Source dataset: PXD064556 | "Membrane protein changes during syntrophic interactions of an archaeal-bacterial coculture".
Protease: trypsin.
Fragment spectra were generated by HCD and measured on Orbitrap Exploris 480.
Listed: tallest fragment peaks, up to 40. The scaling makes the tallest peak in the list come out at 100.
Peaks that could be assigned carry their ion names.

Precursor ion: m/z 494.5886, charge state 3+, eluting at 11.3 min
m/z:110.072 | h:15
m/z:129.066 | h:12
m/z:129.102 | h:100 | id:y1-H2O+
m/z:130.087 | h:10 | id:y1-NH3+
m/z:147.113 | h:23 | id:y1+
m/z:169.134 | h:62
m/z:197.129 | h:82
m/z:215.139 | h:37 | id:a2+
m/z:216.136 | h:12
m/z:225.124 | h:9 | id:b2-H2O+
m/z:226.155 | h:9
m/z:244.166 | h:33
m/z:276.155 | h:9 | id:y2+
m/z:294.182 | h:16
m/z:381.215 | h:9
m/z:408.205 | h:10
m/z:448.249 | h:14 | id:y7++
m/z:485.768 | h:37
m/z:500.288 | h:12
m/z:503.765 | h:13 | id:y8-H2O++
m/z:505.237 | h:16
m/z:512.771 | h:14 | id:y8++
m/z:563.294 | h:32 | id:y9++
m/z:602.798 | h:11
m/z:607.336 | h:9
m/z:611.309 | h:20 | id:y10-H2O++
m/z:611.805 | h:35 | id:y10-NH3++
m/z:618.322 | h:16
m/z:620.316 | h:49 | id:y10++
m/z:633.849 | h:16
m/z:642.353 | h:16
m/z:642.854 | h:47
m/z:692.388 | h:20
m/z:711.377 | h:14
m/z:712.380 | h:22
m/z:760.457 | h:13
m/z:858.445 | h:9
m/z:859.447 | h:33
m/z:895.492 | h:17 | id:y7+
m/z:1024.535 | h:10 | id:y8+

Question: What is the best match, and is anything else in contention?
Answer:
* EINTESFEKKEK - near certain, 99%

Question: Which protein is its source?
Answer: Signal recognition particle receptor FtsY (ftsY, Q6LZE6, Methanococcus maripaludis), residues 58 to 69.